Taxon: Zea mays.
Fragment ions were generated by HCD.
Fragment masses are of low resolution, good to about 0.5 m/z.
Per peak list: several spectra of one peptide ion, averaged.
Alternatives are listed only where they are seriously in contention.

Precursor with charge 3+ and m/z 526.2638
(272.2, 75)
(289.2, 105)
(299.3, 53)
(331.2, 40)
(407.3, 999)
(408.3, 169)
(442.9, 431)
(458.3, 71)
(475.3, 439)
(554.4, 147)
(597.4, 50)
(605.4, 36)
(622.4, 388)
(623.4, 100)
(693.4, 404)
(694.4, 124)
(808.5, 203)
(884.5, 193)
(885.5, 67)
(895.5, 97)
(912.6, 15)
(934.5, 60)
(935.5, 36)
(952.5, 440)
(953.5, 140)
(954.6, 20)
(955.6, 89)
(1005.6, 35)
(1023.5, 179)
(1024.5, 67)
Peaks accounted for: 289.2 -> y2, 475.3 -> y3, 622.4 -> y4, 693.4 -> y5, 808.5 -> y6, 895.5 -> y7, 952.5 -> y8, 1023.5 -> y9, 407.3 -> b3, 554.4 -> b4, 884.5 -> b8, 442.9 -> b8++, 955.6 -> b9, 272.2 -> y2-NH3, 458.3 -> y3-NH3, 605.4 -> y4-NH3, 934.5 -> y8-H2O, 1005.6 -> y9-H2O, 597.4 -> a5, 408.3 -> b3 13C, 623.4 -> y4 13C, 694.4 -> y5 13C, 885.5 -> b8 13C, 953.5 -> y8 13C, 1024.5 -> y9 13C
Candidate: RLHFAGSDAFWNR, 99%
Intensity explained: 97% | Bonds covered: 9 of 12 | Residues the ladder does not order: R1-H3, N12-R13